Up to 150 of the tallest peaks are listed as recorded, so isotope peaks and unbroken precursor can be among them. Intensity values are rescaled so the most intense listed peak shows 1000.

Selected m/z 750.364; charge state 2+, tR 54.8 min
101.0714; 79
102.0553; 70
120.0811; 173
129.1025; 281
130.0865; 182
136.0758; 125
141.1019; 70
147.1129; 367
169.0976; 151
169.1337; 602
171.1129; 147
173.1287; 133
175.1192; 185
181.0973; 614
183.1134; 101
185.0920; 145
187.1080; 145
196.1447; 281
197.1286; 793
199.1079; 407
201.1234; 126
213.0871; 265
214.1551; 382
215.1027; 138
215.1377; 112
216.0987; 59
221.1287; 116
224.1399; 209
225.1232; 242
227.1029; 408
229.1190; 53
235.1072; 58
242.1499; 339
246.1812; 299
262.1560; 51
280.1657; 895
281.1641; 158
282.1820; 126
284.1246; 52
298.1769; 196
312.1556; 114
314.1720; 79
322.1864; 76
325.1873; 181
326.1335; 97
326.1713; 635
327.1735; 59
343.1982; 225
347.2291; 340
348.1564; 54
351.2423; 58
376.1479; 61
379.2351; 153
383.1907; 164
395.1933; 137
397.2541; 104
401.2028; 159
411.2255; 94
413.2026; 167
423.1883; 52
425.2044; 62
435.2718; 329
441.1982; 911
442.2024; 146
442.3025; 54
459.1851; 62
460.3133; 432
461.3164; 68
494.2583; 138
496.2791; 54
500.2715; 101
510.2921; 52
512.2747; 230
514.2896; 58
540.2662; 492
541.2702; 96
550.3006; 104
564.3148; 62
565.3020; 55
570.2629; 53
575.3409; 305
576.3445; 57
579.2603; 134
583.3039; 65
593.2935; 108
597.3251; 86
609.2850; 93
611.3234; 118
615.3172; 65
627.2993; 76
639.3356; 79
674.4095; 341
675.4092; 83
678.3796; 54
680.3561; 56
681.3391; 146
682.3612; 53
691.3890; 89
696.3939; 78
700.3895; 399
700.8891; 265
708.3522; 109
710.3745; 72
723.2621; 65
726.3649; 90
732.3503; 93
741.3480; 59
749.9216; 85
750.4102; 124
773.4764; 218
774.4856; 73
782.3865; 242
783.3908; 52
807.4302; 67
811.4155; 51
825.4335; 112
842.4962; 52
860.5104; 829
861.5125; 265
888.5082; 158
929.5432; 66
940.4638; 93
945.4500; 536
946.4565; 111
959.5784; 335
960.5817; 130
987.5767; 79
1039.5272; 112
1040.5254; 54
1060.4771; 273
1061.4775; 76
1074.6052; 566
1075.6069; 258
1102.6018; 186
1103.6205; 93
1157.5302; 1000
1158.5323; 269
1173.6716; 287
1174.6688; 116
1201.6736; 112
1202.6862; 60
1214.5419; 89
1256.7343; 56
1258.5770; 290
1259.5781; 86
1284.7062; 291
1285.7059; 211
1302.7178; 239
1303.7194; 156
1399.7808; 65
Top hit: QLTPDYTMDIFR, probability 0.99
Formula: C67H102N16O21S; Explained intensity: 24%; Cleavages seen: 10 of 11; Protein: Tyrosine--tRNA ligase, cytoplasmic (TYS1, P36421); Location: 128-139; Residues the ladder does not order: Q1-L2
Assigned peaks: 1157.5302 = y9, 326.1713 = b3-NH3, 945.4500 = y7, 214.1551 = a2, 242.1499 = b2, 435.2718 = y3, 1258.5770 = y10, 1060.4771 = y8, 1158.5323 = y9 isotope, 225.1232 = b2-NH3, 782.3865 = y6, 343.1982 = b3, 224.1399 = b2-H2O, 175.1192 = y1, 325.1873 = b3-H2O, 120.0811 = immonium F, 681.3391 = y5, 136.0758 = immonium Y, 946.4565 = y7 isotope, 550.3006 = y4, 1259.5781 = y10 isotope, 101.0714 = a1, 1061.4775 = y8 isotope, 322.1864 = y2, 723.2621 = PDYTMD internal, 376.1479 = PDY internal, 327.1735 = b3-NH3 isotope, 570.2629 = y9-H2O++, 783.3908 = y6 isotope

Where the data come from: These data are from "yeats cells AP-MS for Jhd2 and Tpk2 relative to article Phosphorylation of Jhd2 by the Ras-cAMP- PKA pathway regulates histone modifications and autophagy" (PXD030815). Organism: Saccharomyces cerevisiae. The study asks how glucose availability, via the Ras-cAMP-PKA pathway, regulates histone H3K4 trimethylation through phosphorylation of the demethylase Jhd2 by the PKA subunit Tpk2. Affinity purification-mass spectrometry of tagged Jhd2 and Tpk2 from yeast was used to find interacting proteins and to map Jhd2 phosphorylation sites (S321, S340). Recorded for this sample: material: affinity-purified protein complexes from cell lysate; medium: YPD rich medium; time: grown to OD600 1.0; extract: anti-FLAG or IgG bead affinity purification, on-bead trypsin digest. Protease for the digest: trypsin. Setup: Q Exactive HF, HCD.